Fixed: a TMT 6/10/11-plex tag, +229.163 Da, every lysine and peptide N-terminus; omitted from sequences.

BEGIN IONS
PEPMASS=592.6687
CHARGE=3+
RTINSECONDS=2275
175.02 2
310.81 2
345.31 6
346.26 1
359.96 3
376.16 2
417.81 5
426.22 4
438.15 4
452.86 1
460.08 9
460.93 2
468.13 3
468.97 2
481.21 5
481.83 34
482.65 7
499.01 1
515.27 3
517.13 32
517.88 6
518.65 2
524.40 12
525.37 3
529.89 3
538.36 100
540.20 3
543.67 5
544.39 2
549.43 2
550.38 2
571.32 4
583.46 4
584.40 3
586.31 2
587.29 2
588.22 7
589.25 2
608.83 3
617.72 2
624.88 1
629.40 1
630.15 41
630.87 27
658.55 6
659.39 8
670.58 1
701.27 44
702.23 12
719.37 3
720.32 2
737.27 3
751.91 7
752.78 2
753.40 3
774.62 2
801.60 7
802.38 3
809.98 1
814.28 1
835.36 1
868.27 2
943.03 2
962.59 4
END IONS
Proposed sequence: HAPLADQILAGN(deam)AVR
Estimated probability: 0.95
PTMs: deamidation on N12; Explained intensity: 65%; Backbone bonds with an ion: 10 of 14; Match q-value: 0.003; Protein match: Bystin (BYSL, Q13895); Location: 16-30; Order not shown by the fragments: H1-A2, P3-A5, N12-A13
Interpreted peaks: b8 2+ (538.36) | y7 (701.27) | b10 2+ (630.15) | b7 2+ (481.83) | y5 (517.13) | y7 isotope (702.23) | y4 (460.08) | b14 2+ (801.60) | b13 2+ (751.91) | y6 (588.22) | b6 2+ (417.81) | b2 (438.15) | b5 (719.37) | y4 isotope (460.93) | y1 (175.02) | b5 isotope (720.32) | y6 isotope (589.25)

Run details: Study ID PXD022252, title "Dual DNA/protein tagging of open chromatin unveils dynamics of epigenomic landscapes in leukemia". In terms of species, the sample is from Homo sapiens. The sample: material: nuclear lysate; extract: streptavidin enrichment of biotin-tagged chromatin proteins. Cleaved with trypsin. Recorded with CID fragmentation (instrument: LTQ Orbitrap). Fragment m/z values are accurate only to about 0.5.